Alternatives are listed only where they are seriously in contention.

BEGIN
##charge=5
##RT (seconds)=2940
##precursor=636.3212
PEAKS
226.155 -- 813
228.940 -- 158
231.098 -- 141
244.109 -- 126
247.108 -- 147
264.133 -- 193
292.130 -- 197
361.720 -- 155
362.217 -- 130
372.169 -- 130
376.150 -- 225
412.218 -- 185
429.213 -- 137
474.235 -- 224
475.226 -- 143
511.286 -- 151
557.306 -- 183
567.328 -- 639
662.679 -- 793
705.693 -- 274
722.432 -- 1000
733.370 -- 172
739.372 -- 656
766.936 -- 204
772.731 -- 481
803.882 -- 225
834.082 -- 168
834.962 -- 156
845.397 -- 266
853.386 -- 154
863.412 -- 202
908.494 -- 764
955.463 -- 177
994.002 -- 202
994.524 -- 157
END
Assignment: QYTVWGQVTEGMEHVDALPKGEPPRAPGK
Certainty: very likely, 90%
Molecular formula: C141H217N39O43S | Error: -0.5 ppm | Bonds covered: 11 of 28 | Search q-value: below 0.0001 | Residues the ladder does not order: Q1-Y2, T3-W5, G6-Q7, G11-E13, V15-L18, P19-K20, G21-E22, P23-K29
Ions assigned:
m/z 722.432: y7
m/z 226.155: internal-PK
m/z 662.679: y19^3+
m/z 908.494: y9
m/z 739.372: y21^3+
m/z 567.328: y11^2+
m/z 705.693: y20^3+
m/z 845.397: b7-H2O
m/z 376.150: b3-NH3
m/z 474.235: b4-H2O
m/z 863.412: b7
m/z 292.130: b2
m/z 264.133: a2
m/z 412.218: internal-PKGE
m/z 834.082: y24^3+
m/z 834.962: y16^2+
m/z 361.720: y7^2+
m/z 511.286: y15^3+
m/z 231.098: internal-TE
m/z 372.169: internal-WGQ
m/z 244.109: internal-WG

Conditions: Sample origin: Caulobacter vibrioides. The sample: strain: NA1000 derivative; material: cells; extract: anti-FLAG co-immunoprecipitation after formaldehyde crosslinking. Digestion of the proteins employed trypsin. Instrument: Q Exactive Plus, HCD.